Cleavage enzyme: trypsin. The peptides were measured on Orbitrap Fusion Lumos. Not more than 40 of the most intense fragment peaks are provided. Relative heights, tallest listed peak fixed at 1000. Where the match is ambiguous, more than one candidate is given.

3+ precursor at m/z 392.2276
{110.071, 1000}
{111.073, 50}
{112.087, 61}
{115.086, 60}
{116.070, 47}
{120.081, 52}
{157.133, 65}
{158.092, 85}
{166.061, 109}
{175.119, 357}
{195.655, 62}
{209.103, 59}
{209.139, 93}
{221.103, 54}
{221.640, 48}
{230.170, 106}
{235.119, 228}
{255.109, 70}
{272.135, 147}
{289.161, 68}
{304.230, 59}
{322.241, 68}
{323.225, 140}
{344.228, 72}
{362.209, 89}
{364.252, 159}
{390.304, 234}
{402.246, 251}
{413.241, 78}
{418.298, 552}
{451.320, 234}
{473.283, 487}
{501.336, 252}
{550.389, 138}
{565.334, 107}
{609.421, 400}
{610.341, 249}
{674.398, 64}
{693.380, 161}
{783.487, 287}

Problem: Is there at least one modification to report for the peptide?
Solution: Yes. Modification list: a TMTpro tag on the N-terminus and oxidation on M2.

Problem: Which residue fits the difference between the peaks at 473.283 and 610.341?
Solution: It works out to 137.058, which fits histidine (H) (residue mass 137.059).

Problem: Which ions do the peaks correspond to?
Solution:
110.071	imm. H
111.073	imm. H isotope
112.087	imm. R-NH3
158.092	y1-NH3
175.119	y1
209.103	HA internal
272.135	y2-NH3
289.161	y2
390.304	a1
402.246	y3
418.298	b1
473.283	y4
501.336	b2-CH4SO
565.334	b2
610.341	y5
674.398	a3
693.380	y6-CH4SO

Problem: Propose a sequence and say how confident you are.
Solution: [TMTpro]-IM[Oxidation]HAINR (confidence 99%)

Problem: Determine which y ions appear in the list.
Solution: y1, y2, y3, y4 and y5.

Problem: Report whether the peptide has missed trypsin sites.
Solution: None present.

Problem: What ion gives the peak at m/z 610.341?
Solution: The peak at m/z 610.341 belongs to y5, i.e. the last 5 residues (HAINR), charge 1+.